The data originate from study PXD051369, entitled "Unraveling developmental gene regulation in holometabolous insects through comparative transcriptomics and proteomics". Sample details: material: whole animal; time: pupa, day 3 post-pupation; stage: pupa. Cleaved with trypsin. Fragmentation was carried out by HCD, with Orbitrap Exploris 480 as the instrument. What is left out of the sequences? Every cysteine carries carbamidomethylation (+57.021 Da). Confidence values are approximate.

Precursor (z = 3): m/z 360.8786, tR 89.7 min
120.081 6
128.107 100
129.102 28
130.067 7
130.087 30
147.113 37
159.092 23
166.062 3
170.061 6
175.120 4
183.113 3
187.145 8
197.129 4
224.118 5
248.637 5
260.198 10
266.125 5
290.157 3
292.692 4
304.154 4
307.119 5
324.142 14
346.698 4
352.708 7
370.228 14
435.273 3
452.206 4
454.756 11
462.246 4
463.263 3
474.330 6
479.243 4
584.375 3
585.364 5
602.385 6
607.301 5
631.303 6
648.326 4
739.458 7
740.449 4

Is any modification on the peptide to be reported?
Yes, it has acetylation on the N-terminus.

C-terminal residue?
Lysine [K].

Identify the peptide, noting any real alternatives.
1) (+42.01)-LWHQLTLK (0.90)

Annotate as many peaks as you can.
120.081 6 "none"
128.107 100 "a1"
129.102 28 "y1-H2O"
130.067 7 "none"
130.087 30 "y1-NH3"
147.113 37 "y1"
159.092 23 "imm W"
166.062 3 "none"
170.061 6 "none"
175.120 4 "none"
183.113 3 "none"
187.145 8 "none"
197.129 4 "none"
224.118 5 "none"
248.637 5 "none"
260.198 10 "y2"
266.125 5 "internal HQ"
290.157 3 "none"
292.692 4 "y5-H2O^2+"
304.154 4 "b4^2+"
307.119 5 "none"
324.142 14 "none"
346.698 4 "none"
352.708 7 "none"
370.228 14 "y6^2+"
435.273 3 "none"
452.206 4 "internal WHQ"
454.756 11 "y7-NH3^2+"
462.246 4 "none"
463.263 3 "y7^2+"
474.330 6 "y4"
479.243 4 "b3"
584.375 3 "y5-H2O"
585.364 5 "y5-NH3"
602.385 6 "y5"
607.301 5 "b4"
631.303 6 "none"
648.326 4 "none"
739.458 7 "none"
740.449 4 "none"

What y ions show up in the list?
y1, y2, y4, y5, y6 and y7.

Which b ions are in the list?
b3 and b4.